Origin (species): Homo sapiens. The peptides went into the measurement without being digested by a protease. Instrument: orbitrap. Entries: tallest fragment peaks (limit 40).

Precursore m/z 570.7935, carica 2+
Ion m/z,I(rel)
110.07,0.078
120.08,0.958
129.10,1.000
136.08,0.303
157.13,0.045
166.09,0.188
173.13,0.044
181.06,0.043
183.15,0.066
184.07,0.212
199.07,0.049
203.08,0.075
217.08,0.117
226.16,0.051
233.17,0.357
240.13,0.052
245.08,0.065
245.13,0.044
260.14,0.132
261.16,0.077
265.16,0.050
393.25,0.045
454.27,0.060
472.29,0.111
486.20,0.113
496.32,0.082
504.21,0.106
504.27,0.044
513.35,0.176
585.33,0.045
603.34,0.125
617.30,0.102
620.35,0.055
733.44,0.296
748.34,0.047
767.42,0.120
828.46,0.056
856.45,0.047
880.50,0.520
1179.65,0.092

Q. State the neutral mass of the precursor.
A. Subtract 1.00728 from the m/z and multiply the result by 2: 1139.572 Da.

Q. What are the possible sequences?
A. DEKMLMKVF
Confidence: 99%

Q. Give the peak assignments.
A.
- 120.08: immonium F
- 166.09: y1
- 217.08: a2
- 245.08: b2
- 265.16: y2
- 393.25: y3
- 472.29: internal-LMKV
- 486.20: b4-H2O
- 504.21: b4
- 504.27: internal-KMLM
- 617.30: b5
- 620.35: y5-NH3
- 748.34: b6

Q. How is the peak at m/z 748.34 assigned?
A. The ion at m/z 748.34 is b6, corresponding to the first 6 residues (DEKMLM), charge 1+.

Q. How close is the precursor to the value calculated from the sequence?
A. The computed m/z is 570.7932; the error is therefore +0.5 ppm.